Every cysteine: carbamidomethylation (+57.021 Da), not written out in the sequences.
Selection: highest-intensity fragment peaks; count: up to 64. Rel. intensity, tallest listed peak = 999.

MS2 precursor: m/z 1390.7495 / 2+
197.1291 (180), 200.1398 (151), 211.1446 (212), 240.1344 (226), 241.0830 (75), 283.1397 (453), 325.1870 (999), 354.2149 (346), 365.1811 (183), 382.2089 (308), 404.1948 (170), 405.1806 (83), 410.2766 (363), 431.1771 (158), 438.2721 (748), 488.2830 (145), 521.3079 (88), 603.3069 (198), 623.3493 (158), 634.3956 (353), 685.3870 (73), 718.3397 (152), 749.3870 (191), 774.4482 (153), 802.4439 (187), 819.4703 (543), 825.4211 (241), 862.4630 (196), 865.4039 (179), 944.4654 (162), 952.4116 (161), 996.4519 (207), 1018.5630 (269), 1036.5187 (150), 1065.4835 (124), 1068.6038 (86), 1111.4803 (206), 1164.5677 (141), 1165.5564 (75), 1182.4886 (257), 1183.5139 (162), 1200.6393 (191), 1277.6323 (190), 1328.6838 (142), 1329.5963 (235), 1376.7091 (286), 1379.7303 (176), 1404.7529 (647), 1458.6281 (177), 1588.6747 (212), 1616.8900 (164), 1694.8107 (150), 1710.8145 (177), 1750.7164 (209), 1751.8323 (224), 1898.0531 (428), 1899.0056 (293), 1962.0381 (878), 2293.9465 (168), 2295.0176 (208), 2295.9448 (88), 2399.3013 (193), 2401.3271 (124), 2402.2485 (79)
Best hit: ANPVPINIPIGAEDTFIGVIDLVQM(ox)K
Est. probability: 60%
Measured neutral mass: 2779.484 Da
Peaks accounted for: b3 (283.14), internal-PIN (325.19), a4 (354.21), b4-NH3 (365.18), b4 (382.21), y3-H2O (404.19), y3-NH3 (405.18), internal-PINI (438.27), internal-PVPIN (521.31), internal-PVPINI (634.40), y6-CH4SO (685.39), y6 (749.39), b8-NH3 (802.44), b8 (819.47), y7 (862.46), y9 (1018.56), b11-H2O (1068.60), y18 (1962.04), y22 (2399.30)

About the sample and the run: The sample: organism: Helicobacter pylori. Enzyme: trypsin.